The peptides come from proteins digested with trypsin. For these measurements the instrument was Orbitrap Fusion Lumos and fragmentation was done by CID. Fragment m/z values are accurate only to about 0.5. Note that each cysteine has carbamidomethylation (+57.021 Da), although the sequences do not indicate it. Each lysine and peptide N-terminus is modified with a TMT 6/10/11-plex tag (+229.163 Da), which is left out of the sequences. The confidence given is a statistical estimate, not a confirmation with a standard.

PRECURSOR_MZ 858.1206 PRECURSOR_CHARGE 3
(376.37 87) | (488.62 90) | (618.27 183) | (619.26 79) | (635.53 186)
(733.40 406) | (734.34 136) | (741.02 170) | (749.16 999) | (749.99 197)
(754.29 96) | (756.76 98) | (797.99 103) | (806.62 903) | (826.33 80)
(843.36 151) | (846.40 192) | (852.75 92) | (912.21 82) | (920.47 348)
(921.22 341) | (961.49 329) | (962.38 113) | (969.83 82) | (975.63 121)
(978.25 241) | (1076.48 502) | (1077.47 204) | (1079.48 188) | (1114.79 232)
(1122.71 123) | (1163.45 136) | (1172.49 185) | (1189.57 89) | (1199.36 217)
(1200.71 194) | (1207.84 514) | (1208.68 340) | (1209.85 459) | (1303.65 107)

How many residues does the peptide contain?
16 residues in total.

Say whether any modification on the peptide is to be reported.
No, none to report.

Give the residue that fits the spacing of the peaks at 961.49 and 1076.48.
Here the gap is 114.99, a match for aspartate (D) with its residue mass of 115.03.

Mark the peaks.
mz,ion
376.37,y1 +K
975.63,y4 +NQK
488.62,y4++
1122.71,y5 +F
635.53,y6++ +F
749.16,y8++ +LN
806.62,y9++ +D
978.25,y12++ +DLD
1079.48,y14++ +SD
1114.79,y15++ +A
618.27,b4
846.40,b6 +DL
961.49,b7 +D
1076.48,b8 +D
1189.57,b9 +L
1303.65,b10 +N
733.40,b5 or y2
920.47,b14++ or y11++
619.26,b4 isotope
962.38,b7 isotope
1077.47,b8 isotope

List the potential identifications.
DASDDLDDLNFFNQKK (secure, 99%)

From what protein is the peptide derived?
Eukaryotic translation initiation factor 2 subunit 2 (EIF2S2, P20042), residues 65 to 80.